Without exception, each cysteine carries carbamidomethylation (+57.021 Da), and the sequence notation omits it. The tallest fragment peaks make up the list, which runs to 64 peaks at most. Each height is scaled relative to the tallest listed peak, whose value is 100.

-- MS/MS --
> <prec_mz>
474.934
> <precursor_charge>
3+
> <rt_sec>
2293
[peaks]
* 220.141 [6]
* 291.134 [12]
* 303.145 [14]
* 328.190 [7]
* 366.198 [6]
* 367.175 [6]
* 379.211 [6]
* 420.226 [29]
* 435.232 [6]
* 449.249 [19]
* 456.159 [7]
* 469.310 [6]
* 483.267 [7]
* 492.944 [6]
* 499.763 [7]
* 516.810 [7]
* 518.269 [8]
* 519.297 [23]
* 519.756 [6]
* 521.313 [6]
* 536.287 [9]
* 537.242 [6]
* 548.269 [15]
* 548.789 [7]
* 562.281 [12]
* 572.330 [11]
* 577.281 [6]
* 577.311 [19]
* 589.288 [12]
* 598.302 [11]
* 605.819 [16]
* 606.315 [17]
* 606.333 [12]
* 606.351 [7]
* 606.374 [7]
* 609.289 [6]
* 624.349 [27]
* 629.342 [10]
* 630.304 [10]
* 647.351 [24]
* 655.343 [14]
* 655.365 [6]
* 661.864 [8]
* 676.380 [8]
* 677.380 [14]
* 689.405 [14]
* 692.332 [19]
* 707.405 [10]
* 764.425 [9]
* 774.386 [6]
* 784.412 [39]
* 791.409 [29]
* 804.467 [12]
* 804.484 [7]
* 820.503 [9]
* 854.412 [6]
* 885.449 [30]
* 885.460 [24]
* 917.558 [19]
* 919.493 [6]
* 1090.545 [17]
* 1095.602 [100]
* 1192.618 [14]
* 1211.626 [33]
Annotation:
| m/z | ion |
|---|---|
| 328.19 | b3 |
| 367.18 | internal THQ |
| 420.23 | y3 |
| 449.25 | internal PLTH |
| 469.31 | internal QVKI |
| 519.30 | y4 |
| 577.31 | internal PLTHQ |
| 605.82 | y10++ |
| 647.35 | y5 |
| 655.34 | y11++ |
| 676.38 | internal PLTHQV |
| 784.41 | y6 |
| 885.46 | y7 |
| 1095.60 | y9 |
| 1192.62 | y10-H2O |
What it could be:
#1 LVDPLTHQVKIC (50%)
#2 LVDPLTHQVKLC (50%)
I/L variants: identical fragment masses.
Observed mass: 1421.780 Da

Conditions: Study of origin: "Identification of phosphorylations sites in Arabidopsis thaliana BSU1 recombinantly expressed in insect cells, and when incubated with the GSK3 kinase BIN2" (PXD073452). Sample source (organism): Arabidopsis thaliana. Digestion enzyme: chymotrypsin.